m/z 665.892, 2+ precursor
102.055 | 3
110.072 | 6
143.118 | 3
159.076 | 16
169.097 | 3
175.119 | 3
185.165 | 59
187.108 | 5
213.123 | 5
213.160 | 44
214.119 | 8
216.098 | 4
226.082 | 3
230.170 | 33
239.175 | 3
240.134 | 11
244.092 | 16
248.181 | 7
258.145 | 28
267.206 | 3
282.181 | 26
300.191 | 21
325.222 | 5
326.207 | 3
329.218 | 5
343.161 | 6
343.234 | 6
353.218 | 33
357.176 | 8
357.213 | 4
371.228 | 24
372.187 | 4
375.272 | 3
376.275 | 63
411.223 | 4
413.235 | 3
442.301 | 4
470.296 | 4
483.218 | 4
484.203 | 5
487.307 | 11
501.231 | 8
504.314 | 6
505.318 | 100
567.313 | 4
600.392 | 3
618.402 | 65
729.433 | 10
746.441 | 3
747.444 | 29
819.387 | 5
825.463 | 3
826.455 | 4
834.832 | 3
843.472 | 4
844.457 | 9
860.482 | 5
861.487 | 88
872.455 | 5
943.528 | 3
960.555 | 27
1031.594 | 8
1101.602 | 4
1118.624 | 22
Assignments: imm(E) 102.06; int. SA 159.08; int. VS-H2O 169.10; a2 185.17; int. VS 187.11; b2 213.16; int. VN 214.12; int. NE-CO 216.10; int. NE-H2O 226.08; whole tag 230.17; int. VSA-H2O 240.13; int. NE 244.09; int. VSA 258.15; b3-H2O 282.18; b3 300.19; int. VNE 343.16; a4 343.23; b4-H2O 353.22; int. NEI 357.18; int. VSAV 357.21; b4 371.23; int. SAVN 372.19; y1 376.28; a5 442.30; b5 470.30; y2-H2O 487.31; y2 505.32; b6-NH3 567.31; y3-H2O 600.39; y3 618.40; y4-H2O 729.43; y4 747.44; y5-H2O 843.47; y5-NH3 844.46; y5 861.49; y6-NH3 943.53; y6 960.56; y7 1031.59; y8-NH3 1101.60; y8 1118.62
Putative peptide: LVSAVNEIEK(tmt) - near certain
Mods: a TMT 6/10/11-plex tag on K10 | Formula: C56[13C]4H104N13[15N]O19 | Share of listed intensity explained: 89% | Neutral mass: 1329.769 Da

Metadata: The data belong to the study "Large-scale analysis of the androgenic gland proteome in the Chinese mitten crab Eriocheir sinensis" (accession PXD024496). Sample source (organism): Eriocheir sinensis. Proteome profiling of the androgenic gland of the Chinese mitten crab, part of a genome project that combined multiple omics to study sexual development. Androgenic gland samples from three crabs were analysed with no experimental groups. Experimental condition: material: androgenic gland. For digestion, trypsin was used. Acquired on Q Exactive HF with HCD.